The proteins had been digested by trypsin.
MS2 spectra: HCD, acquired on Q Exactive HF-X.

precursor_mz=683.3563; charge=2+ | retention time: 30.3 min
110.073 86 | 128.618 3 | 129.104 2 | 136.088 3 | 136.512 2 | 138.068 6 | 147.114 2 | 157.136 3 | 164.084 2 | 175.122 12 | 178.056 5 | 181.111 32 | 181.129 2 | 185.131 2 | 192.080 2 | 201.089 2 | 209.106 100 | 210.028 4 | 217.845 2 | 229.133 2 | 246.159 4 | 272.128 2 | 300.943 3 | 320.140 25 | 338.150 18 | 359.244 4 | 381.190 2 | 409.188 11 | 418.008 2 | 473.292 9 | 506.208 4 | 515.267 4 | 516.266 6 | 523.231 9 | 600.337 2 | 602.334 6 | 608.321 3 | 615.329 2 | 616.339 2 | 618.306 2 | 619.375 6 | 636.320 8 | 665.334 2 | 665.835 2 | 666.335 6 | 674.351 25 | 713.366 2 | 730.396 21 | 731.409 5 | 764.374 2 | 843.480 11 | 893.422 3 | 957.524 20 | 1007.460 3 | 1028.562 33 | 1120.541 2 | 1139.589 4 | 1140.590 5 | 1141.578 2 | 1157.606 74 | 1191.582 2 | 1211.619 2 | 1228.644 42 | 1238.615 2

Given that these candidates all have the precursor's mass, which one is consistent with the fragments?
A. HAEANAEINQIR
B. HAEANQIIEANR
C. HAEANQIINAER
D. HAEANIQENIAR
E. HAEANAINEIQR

Answer: D
The matched b and y ions number 11 for A, 13 for B, 13 for C, 20 for D and 11 for E.

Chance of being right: 99%
Annotation: 175.12 y1, 246.16 y2, 359.24 y3, 473.29 y4, 602.33 y5, 730.40 y6, 843.48 y7, 957.52 y8, 1028.56 y9, 1157.61 y10, 1228.64 y11, 209.11 b2, 338.15 b3, 409.19 b4, 523.23 b5, 636.32 b6, 764.37 b7, 893.42 b8, 1007.46 b9, 1191.58 b11, 229.13 y2-NH3, 713.37 y6-NH3, 1139.59 y10-H2O, 1211.62 y11-NH3, 320.14 b3-H2O, 506.21 b5-NH3, 618.31 b6-H2O, 181.11 a2, 381.19 a4, 608.32 a6, 674.35 precursor-H2O++, 157.14 internal IA-CO, 185.13 internal IA, 201.09 internal AE, 272.13 internal AEA, 110.07 H immonium, 1140.59 y10-H2O isotope